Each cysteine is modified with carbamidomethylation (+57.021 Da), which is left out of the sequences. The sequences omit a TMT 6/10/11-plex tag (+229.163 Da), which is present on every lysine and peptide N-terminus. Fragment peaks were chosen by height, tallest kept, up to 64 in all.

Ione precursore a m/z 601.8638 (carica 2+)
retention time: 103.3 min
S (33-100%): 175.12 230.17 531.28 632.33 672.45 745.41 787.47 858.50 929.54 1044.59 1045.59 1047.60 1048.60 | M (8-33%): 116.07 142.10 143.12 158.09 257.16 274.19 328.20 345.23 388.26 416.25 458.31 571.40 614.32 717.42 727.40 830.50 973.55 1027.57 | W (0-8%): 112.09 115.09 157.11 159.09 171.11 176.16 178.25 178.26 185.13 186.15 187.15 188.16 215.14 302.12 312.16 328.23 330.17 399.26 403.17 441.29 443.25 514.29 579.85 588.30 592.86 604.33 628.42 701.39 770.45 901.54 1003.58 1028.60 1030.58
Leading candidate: WDTLLAVR - 0.99
Modifications: only the fixed ones
Monoisotopic mass: 1201.7022 Da
Mass error: +9.0 ppm
Explained intensity: 69%
Bonds covered: 7 of 7
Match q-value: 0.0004
Organism: Desulfitobacterium hafniense
Marked peaks: 112.09 = imm. R-NH3 | 143.12 = int AV-CO | 157.11 = y1-H2O | 158.09 = y1-NH3 | 159.09 = imm. W | 171.11 = int AV | 175.12 = y1 | 185.13 = int LA | 187.15 = int TL-CO | 215.14 = int TL | 230.17 = intact tag | 257.16 = y2-NH3 | 274.19 = y2 | 312.16 = int DTL-H2O | 328.20 = y3-NH3 | 328.23 = int TLL | 330.17 = int DTL | 345.23 = y3 | 388.26 = a1 | 399.26 = int TLLA | 416.25 = b1 | 441.29 = y4-NH3 | 443.25 = int DTLL | 458.31 = y4 | 531.28 = b2 | 571.40 = y5 | 592.86 = precursor-H2O++ | 604.33 = a3 | 614.32 = b3-H2O | 632.33 = b3 | 672.45 = y6 | 717.42 = a4 | 727.40 = b4-H2O | 745.41 = b4 | 770.45 = y7-NH3 | 787.47 = y7 | 830.50 = a5 | 858.50 = b5 | 901.54 = a6 | 929.54 = b6 | 1028.60 = b7

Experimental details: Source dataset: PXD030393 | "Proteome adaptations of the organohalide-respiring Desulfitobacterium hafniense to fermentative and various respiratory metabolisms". Sample: Desulfitobacterium hafniense DCB-2. Experimental condition: strain: DCB-2; material: cells; extract: OFF-Gel peptide fraction; fraction: 06. Proteins were cut into peptides with trypsin. Fragment spectra were generated by HCD and measured on Orbitrap Fusion Lumos.